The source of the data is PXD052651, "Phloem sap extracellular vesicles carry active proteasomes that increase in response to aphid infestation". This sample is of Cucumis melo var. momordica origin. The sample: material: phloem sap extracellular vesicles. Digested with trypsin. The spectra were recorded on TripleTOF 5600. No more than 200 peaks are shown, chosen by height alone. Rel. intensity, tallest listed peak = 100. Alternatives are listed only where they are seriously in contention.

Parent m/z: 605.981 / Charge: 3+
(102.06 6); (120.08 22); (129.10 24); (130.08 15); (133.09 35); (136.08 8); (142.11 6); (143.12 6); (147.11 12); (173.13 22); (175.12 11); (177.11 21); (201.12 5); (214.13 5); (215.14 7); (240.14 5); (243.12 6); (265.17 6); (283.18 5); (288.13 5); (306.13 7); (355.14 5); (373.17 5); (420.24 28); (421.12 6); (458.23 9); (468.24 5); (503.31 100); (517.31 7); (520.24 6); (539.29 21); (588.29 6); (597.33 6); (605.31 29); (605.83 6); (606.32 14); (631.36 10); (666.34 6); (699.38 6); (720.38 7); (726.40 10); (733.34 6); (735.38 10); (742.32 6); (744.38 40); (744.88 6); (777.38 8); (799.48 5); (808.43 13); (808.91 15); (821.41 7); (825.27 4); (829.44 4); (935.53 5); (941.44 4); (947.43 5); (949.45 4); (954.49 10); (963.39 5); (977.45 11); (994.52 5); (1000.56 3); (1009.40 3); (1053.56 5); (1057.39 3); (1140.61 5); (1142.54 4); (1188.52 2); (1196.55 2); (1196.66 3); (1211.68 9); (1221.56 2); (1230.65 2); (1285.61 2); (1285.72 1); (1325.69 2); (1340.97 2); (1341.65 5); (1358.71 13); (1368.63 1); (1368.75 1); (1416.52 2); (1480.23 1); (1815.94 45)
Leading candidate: AEKEFASVDIREFFK
Confidence: 99%
Modified residues: none; Chemical formula: C84H126N20O25; Share of listed intensity explained: 36%; Bond coverage: 9 of 14; Protein's organism: Cucumis melo; Order not shown by the fragments: A1-E2, F5-A6, R11-F14
Peak identities:
imm(F): 120.08
y1-H2O: 129.10
y1: 147.11
internal ASVD: 373.17
y6++: 420.24
b4: 458.23
y13+++: 539.29
y10-H2O++: 597.33
y5: 726.40
y12-H2O++: 735.38
y12++: 744.38
y12++ 13C: 744.88
y13++: 808.43
y7: 954.49
b9: 977.45
y8: 1053.56
y9: 1140.61
y11: 1358.71
parent: 1815.94